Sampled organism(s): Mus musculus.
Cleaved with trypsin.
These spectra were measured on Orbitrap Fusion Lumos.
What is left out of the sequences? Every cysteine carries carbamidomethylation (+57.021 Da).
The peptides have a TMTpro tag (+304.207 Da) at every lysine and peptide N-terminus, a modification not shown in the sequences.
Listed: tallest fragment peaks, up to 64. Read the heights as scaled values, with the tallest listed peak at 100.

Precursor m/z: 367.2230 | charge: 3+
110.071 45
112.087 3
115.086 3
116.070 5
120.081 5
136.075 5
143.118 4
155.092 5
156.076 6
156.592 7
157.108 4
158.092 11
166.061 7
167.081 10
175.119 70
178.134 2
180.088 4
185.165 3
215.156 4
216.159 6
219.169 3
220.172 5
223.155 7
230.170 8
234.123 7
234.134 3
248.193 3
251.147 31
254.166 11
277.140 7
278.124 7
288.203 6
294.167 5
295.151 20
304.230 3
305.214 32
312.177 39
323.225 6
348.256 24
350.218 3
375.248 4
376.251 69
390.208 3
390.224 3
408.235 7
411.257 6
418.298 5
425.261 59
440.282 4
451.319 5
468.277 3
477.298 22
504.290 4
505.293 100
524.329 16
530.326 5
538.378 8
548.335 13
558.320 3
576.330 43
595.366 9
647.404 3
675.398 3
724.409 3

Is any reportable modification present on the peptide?
None.

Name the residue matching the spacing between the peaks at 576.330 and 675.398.
A residue mass of 99.068, that of valine (V), matches the observed gap of 99.068.

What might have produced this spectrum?
AEAVLHR - very high

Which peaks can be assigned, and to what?
110.071: imm H
112.087: imm R-NH3
156.592: y2²⁺
157.108: y1-H2O
158.092: y1-NH3
175.119: y1
294.167: y2-H2O
295.151: y2-NH3
305.214: intact tag
312.177: y2
348.256: a1
350.218: internal VLH
376.251: b1
408.235: y3-NH3
425.261: y3
477.298: a2
505.293: b2
524.329: y4
548.335: a3
558.320: b3-H2O
576.330: b3
595.366: y5
647.404: a4
675.398: b4
724.409: y6

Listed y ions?
y1, y2, y3, y4, y5 and y6.

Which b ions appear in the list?
b1, b2, b3 and b4.

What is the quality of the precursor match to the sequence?
Against the calculated m/z of 367.2230, the error is +0.1 ppm.

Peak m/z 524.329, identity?
m/z 524.329 represents y4, namely the last 4 residues (VLHR), charge 1+.